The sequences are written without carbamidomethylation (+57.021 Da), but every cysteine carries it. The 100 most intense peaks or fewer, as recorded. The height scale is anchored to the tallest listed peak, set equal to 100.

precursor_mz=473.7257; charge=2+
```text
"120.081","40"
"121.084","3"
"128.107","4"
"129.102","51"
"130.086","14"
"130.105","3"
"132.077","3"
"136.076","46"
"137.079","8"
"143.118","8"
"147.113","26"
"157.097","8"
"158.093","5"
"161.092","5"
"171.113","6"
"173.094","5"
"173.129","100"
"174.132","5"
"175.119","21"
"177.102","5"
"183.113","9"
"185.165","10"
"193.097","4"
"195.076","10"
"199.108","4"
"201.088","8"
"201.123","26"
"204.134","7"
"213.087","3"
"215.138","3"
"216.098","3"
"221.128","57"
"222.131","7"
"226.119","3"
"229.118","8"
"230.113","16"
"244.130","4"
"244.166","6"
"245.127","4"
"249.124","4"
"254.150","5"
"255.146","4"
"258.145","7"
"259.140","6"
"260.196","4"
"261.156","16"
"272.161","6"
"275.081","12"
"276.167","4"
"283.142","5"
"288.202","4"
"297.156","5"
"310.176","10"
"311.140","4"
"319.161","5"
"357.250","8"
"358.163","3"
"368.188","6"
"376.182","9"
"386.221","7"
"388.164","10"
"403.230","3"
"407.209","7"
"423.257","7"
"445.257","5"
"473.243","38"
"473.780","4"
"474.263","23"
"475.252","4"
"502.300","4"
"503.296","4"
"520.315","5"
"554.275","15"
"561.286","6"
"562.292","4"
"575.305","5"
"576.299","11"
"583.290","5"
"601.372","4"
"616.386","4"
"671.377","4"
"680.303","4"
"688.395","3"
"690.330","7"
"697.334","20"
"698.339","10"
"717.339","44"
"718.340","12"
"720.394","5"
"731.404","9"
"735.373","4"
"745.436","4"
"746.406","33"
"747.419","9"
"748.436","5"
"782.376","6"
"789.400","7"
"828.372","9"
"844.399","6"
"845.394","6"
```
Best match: TQYFMTR (very strong)
Modifications: none | Calculated mass: 945.4378 Da | Precursor error: -1.0 ppm | Intensity explained: 23% | Backbone bonds with an ion: 6 of 6 | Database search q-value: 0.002 | Neutral mass: 945.437 Da
Peak assignments:
175.119 → y1
276.167 → y2
407.209 → y3
554.275 → y4
717.339 → y5
845.394 → y6
230.113 → b2
158.093 → y1-NH3
259.140 → y2-NH3
828.372 → y6-NH3
213.087 → b2-NH3
120.081 → imm. F
136.076 → imm. Y
121.084 → imm. F+i
137.079 → imm. Y+i
718.340 → y5+i

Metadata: Conditions of this sample: organism: Metallosphaera javensis and Candidatus Micrarchaeota ARM-1; material: whole cells; treatment: co-culture with symbiont ARM-1. Protease used: trypsin. Mass spectrometer: Orbitrap Exploris 480. Fragmentation method: HCD.